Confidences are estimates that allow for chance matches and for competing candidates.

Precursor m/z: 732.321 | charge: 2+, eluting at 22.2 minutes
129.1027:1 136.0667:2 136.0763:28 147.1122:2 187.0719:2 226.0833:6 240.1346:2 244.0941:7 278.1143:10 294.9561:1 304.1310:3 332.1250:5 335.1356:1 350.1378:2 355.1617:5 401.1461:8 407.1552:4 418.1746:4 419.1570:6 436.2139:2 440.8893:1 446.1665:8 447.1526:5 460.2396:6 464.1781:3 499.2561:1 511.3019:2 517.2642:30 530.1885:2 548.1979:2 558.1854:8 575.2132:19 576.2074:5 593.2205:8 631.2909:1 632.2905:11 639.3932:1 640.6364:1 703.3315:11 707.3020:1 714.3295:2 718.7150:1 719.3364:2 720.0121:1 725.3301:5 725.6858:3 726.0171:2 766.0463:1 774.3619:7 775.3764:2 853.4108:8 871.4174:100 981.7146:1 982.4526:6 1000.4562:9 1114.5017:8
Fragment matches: y1 (147.1122), y4 (460.2396), y5 (517.2642), y6 (632.2905), y7 (703.3315), y8 (774.3619), y9 (871.4174), y9²⁺ (436.2139), y10 (1000.4562), y11 (1114.5017), b2 (187.0719), b3 (350.1378), b4 (464.1781), b5 (593.2205), y1-H2O (129.1027), y5-H2O (499.2561), y9-H2O (853.4108), y10-H2O (982.4526), b3-H2O (332.1250), b4-H2O (446.1665), b4-NH3 (447.1526), b5-H2O (575.2132), internal NE-H2O (226.0833), internal PAA (240.1346), internal NE (244.0941), internal YN (278.1143), internal GYN (335.1356), internal PAAD (355.1617), internal YNE (407.1552), Y immonium (136.0763)
Proposed sequence: EGYNEPAADGPSEK
How sure: 99%
Mods: none
Calculated mass: 1462.6212 Da
Explained intensity: 82%
Bond coverage: 10 of 13
Source protein: E3 ubiquitin-protein ligase UBR3 (UBR3, Q6ZT12)
Taxon: Homo sapiens
Observed mass: 1462.627 Da
Residues whose order the peaks leave open: E1-G2, P11-E13

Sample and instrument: Species sampled: Homo sapiens. Digest: trypsin. MS/MS fragmentation: HCD.